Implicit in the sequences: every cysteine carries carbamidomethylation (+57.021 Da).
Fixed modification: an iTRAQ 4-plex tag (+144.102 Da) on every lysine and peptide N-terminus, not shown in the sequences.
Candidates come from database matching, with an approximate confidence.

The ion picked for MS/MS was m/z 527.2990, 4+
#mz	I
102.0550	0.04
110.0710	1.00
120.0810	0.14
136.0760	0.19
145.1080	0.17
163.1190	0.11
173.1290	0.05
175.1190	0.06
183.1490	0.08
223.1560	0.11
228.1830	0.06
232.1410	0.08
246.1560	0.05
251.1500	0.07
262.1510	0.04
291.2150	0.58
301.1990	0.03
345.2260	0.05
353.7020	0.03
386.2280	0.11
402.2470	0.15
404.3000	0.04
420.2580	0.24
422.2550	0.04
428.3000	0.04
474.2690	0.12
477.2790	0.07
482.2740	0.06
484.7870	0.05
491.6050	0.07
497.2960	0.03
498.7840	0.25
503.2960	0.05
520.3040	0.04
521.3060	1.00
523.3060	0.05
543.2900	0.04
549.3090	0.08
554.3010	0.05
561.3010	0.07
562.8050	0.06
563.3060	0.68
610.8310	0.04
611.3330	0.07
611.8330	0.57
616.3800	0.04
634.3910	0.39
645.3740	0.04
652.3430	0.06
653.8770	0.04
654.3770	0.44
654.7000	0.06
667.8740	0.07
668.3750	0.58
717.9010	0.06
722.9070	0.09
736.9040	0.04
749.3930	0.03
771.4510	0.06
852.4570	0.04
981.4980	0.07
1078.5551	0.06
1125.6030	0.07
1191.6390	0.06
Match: SLESYKEPLHITEK
Estimated probability: 0.99
Mods: only the fixed ones | Formula: C87[13C]9H156N21[15N]3O28 | Calculated monoisotopic mass: 2105.1734 Da | Precursor mass error: -3.1 ppm | Matched intensity: 74% | Cleavages seen: 12 of 13 | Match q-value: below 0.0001 | Protein's organism: Mus musculus | Order taken from the database: Y5-K6
Fragment ions:
102.0550 → Imm-E
110.0710 → Imm-H
136.0760 → Imm-Y
145.1080 → intact tag
223.1560 → LH-28 internal
232.1410 → b1
251.1500 → LH internal
291.2150 → y1
345.2260 → b2
386.2280 → y5^2
402.2470 → y2-18
420.2580 → y2
474.2690 → b3
491.6050 → b10^3
498.7840 → b6^2
503.2960 → y3-18
521.3060 → y3
543.2900 → b4-18
554.3010 → b7-18^2
561.3010 → b4
563.3060 → b7^2
611.8330 → b8^2
616.3800 → y4-18
634.3910 → y4
652.3430 → ESYK internal
668.3750 → b9^2
736.9040 → b10^2
771.4510 → y5
1125.6030 → b7

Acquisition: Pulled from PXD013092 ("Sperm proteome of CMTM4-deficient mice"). The sample was obtained from Mus musculus. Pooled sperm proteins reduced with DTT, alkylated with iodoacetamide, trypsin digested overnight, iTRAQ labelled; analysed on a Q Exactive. The digesting enzyme was trypsin. The spectra were recorded on Q Exactive.